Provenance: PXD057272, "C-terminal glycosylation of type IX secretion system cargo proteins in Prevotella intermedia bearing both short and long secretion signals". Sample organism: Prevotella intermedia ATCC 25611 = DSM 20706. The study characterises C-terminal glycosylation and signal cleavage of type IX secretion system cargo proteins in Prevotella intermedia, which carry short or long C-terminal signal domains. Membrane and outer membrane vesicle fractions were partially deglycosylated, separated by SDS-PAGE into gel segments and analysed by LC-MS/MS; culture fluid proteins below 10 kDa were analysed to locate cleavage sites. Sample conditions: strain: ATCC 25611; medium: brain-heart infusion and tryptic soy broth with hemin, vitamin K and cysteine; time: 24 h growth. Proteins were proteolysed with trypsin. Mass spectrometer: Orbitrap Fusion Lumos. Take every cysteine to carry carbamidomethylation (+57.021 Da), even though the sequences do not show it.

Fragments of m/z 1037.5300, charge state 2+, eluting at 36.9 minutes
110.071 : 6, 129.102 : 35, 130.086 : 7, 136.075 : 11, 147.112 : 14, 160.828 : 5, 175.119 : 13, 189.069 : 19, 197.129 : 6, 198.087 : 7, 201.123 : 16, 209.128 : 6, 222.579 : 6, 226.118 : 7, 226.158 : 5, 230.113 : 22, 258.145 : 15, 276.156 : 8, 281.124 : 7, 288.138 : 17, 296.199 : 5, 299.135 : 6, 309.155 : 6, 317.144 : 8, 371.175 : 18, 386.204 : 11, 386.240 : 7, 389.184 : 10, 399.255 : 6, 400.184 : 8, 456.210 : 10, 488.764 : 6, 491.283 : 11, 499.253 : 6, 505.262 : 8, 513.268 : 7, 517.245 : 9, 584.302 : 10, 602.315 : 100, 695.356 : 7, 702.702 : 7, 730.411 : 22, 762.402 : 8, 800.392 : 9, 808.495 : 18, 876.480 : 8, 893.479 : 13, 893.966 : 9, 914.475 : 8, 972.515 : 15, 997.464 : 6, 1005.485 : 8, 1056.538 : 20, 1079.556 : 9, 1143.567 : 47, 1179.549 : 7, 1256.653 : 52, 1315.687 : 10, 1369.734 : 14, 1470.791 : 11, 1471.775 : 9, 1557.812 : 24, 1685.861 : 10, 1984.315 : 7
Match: MGVTQSTILSYYKPTQEK (prob. 0.99)
Chemical formula: C92H148N22O30S; Monoisotopic mass: 2073.0452 Da; Explained intensity: 69%; Bond coverage: 15 of 17; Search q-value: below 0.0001; Measured neutral mass: 2073.045 Da; Order not fixed by the main ion series: M1-G2, T15-Q16
Fragment ions:
110.071 : 6 <unknown>, 129.102 : 35 <y1-H2O>, 130.086 : 7 <y1-NH3>, 136.075 : 11 <Imm-Y>, 147.112 : 14 <y1>, 160.828 : 5 <unknown>, 175.119 : 13 <unknown>, 189.069 : 19 <b2>, 197.129 : 6 <unknown>, 198.087 : 7 <unknown>, 201.123 : 16 <internal-VT>, 209.128 : 6 <unknown>, 222.579 : 6 <unknown>, 226.118 : 7 <unknown>, 226.158 : 5 <unknown>, 230.113 : 22 <internal-TQ>, 258.145 : 15 <y2-H2O>, 276.156 : 8 <y2>, 281.124 : 7 <unknown>, 288.138 : 17 <b3>, 296.199 : 5 <unknown>, 299.135 : 6 <internal-TQS-H2O>, 309.155 : 6 <unknown>, 317.144 : 8 <internal-TQS>, 371.175 : 18 <b4-H2O>, 386.204 : 11 <y3-H2O>, 386.240 : 7 <unknown>, 389.184 : 10 <b4>, 399.255 : 6 <unknown>, 400.184 : 8 <unknown>, 456.210 : 10 <internal-PTQE>, 488.764 : 6 <unknown>, 491.283 : 11 <unknown>, 499.253 : 6 <unknown>, 505.262 : 8 <y4>, 513.268 : 7 <unknown>, 517.245 : 9 <b5>, 584.302 : 10 <y5-H2O>, 602.315 : 100 <y5>, 695.356 : 7 <unknown>, 702.702 : 7 <unknown>, 730.411 : 22 <y6>, 762.402 : 8 <unknown>, 800.392 : 9 <b8-H2O>, 808.495 : 18 <unknown>, 876.480 : 8 <unknown>, 893.479 : 13 <y7>, 893.966 : 9 <y15^2+>, 914.475 : 8 <unknown>, 972.515 : 15 <unknown>, 997.464 : 6 <unknown>, 1005.485 : 8 <unknown>, 1056.538 : 20 <y8>, 1079.556 : 9 <unknown>, 1143.567 : 47 <y9>, 1179.549 : 7 <unknown>, 1256.653 : 52 <y10>, 1315.687 : 10 <unknown>, 1369.734 : 14 <y11>, 1470.791 : 11 <y12>, 1471.775 : 9 <unknown>, 1557.812 : 24 <y13>, 1685.861 : 10 <y14>, 1984.315 : 7 <unknown>